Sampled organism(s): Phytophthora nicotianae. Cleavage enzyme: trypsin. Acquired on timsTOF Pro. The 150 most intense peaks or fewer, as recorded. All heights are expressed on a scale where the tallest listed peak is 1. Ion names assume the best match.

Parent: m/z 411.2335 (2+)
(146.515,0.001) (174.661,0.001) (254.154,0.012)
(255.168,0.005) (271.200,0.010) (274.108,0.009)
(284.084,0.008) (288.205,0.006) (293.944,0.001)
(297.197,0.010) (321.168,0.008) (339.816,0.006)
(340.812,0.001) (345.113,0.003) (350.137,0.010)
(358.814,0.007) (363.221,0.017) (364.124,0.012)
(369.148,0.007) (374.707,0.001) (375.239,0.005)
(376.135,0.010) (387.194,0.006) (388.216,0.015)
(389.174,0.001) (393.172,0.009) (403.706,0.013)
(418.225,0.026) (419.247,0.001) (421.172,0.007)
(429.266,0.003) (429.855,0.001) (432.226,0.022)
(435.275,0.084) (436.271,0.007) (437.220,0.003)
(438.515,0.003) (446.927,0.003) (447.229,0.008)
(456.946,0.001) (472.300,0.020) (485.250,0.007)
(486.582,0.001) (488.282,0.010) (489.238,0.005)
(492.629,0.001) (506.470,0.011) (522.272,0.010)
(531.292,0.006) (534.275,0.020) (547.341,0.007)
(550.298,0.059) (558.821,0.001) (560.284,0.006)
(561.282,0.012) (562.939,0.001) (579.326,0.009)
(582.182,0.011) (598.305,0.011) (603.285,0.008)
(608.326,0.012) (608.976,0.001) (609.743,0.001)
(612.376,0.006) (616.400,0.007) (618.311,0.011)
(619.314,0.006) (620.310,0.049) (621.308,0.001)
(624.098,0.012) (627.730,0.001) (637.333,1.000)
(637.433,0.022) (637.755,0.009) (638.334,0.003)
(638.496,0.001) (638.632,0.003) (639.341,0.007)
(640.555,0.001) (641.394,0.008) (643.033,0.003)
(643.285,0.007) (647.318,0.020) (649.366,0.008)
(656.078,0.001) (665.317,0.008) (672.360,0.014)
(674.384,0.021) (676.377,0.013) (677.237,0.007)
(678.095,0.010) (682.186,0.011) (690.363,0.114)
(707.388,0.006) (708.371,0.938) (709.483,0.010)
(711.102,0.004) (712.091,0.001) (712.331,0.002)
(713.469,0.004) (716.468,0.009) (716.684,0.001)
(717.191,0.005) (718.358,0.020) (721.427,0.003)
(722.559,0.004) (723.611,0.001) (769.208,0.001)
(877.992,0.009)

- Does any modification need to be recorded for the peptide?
  No.

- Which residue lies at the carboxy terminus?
  It is arginine (R).

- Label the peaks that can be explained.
  288.205	y(2)
435.275	y(3)
550.298	y(4)
637.333	y(5)
708.371	y(6)
387.194	b(4)
620.310	y(5)-NH3
690.363	y(6)-H2O
254.154	b(3)-H2O
350.137	int. SDF
421.172	int. ASDF
621.308	y(5)-NH3 isotope
638.334	y(5) isotope

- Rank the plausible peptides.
  LASDFLR, probability 98%

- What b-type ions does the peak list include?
  b4.

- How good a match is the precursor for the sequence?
  Compared with the calculated m/z (411.2294), the error amounts to +9.9 ppm.

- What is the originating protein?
  Sulfatase N-terminal domain-containing protein (L915_20352, W2FP35), residues 296 to 302 (not unique: other genes encoding it, 9).